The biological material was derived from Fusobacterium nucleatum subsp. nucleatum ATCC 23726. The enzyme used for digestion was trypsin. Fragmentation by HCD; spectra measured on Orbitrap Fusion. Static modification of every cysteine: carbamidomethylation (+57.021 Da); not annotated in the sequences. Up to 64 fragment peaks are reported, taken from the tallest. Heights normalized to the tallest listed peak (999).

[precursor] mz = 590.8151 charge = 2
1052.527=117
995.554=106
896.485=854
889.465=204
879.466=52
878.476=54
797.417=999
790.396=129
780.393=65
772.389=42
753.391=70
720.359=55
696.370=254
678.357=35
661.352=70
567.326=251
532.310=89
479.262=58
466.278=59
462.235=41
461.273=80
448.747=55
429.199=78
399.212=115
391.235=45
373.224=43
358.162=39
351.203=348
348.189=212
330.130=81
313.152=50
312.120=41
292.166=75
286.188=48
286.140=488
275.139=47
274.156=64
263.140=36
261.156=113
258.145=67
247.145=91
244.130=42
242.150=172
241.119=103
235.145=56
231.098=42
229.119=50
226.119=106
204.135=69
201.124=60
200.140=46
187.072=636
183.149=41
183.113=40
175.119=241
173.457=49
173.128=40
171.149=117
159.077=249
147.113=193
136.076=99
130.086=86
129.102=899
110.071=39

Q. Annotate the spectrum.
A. y1 147.113; y2 261.156; y3 348.189; y4 461.273; y5 532.310; y6 661.352; y7 790.396; y8 889.465; y9 1052.527; b2 292.166; b3 391.235; b6 720.359; y1-H2O 129.102; y1-NH3 130.086; y2-NH3 244.130; y5-NH3(2+) 258.145; y7-H2O 772.389; b2-H2O 274.156; b2-NH3 275.139; b3-H2O 373.224; internal-EEA-H2O 312.120; internal-EEA 330.130; internal-VEE 358.162; internal-VEEA 429.199; imm Y 136.076

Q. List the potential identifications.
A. KYVEEALSNK
Probability correct: 0.99
Probable co-eluting peptide: DAVVTETYKR (2+, m/z 591.31): y1 175.119; b2 187.072; b3 286.140; y3 466.278; y4 567.326; y5 696.370; y6 797.417; y7 896.485; y8 995.554